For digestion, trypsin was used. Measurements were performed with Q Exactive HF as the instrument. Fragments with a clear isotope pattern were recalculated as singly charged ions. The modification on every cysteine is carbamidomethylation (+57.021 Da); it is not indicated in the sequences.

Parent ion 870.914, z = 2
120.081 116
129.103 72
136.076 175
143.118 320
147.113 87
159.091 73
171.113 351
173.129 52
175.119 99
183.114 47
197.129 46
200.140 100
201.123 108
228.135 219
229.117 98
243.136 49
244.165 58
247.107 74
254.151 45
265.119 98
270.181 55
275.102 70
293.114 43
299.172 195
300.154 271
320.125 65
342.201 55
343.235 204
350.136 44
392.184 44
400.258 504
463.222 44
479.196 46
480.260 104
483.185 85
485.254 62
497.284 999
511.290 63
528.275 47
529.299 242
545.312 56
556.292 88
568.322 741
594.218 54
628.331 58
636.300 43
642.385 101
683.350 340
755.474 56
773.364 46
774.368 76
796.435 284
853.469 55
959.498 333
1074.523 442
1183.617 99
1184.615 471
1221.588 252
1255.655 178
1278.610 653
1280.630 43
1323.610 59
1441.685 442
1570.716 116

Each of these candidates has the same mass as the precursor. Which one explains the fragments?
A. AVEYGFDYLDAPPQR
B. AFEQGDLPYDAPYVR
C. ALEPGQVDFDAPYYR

(A)
Counting the matched b and y ions gives 15 for A, 1 for B and 1 for C.

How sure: 99%
Fragment assignments: y4+ (497.28); y5+ (568.32); y11+ (1278.61); y9+ (1074.52); y12+ (1441.69); b2+ (171.11); y6+ (683.35); y8+ (959.50); a2+ (143.12); y7+ (796.44); b3+ (300.15); y10+ (1221.59); imm(Y) (136.08); imm(F) (120.08); y13+ (1570.72); internal VE-CO (201.12); y8++ (480.26); y1+ (175.12); internal VE (229.12); internal EY-CO (265.12); internal YGFD (483.19); internal EY-H2O (275.10); internal GFD (320.13); b12-H2O+ (1323.61); internal EYG (350.14); b4+ (463.22); internal VEY (392.18); internal EY (293.11)